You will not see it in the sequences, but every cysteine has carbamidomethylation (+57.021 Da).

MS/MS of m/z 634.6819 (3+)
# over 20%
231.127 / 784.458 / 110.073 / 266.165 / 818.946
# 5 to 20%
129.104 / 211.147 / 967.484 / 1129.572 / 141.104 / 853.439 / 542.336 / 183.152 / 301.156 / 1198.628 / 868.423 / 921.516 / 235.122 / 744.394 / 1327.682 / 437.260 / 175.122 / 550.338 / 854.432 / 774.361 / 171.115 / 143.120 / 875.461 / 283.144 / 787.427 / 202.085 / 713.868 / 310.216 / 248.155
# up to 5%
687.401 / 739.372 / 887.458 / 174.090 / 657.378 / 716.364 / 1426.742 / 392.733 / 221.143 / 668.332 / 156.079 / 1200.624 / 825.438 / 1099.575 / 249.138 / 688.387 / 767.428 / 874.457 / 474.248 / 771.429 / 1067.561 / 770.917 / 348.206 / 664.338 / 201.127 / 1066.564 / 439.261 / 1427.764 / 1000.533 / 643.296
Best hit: KHPLVEGGYHPHIVYR
Reliability: 0.99
Molecular formula: C89H132N26O21; Precursor mass error: +9.4 ppm; Protein: A disintegrin and metalloproteinase with thrombospondin motifs 12 (ADAMTS12, P58397); Residues: 181-196; Species: Homo sapiens; Neutral mass: 1901.024 Da
Marked peaks:
175.12 → y1
437.26 → y3
550.34 → y4
687.40 → y5
784.46 → y6
392.73 → y6++
921.52 → y7
1198.63 → y10
1327.68 → y11
664.34 → y11++
1426.74 → y12
713.87 → y12++
818.95 → y14++
266.17 → b2
767.43 → y6-NH3
1067.56 → y8-NH3
248.16 → b2-H2O
249.14 → b2-NH3
668.33 → b12-NH3++
310.22 → PLV internal
348.21 → HPL internal
439.26 → PLVE internal
110.07 → Imm-H

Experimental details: The sample comes from Homo sapiens. Digestion protease: trypsin. MS/MS fragmentation: HCD.